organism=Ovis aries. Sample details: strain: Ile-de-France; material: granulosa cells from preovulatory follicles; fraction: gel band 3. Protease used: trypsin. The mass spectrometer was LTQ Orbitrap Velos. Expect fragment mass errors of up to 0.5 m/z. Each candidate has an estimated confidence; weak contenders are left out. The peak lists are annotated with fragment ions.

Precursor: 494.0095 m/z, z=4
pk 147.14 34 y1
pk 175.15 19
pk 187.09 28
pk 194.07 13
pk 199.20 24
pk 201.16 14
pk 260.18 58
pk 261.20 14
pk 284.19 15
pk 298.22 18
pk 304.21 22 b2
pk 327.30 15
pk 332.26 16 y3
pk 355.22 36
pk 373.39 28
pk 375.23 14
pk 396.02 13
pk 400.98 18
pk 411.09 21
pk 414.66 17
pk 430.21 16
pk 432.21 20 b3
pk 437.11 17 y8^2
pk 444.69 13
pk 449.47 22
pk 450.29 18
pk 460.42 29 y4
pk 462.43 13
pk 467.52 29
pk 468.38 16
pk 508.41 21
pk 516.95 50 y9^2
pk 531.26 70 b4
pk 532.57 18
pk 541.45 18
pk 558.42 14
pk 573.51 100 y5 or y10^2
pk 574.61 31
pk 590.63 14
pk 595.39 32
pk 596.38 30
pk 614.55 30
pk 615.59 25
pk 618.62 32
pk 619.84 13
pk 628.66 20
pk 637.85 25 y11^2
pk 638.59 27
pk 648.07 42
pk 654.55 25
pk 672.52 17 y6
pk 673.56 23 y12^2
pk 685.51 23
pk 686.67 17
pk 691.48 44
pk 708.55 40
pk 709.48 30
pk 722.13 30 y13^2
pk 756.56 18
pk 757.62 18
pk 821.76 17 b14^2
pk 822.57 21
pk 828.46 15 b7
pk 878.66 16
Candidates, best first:
#1 C[+71.0371]EKVPAELC[+57.0215]EAVLKGQK (0.70)
#2 something else (0.30)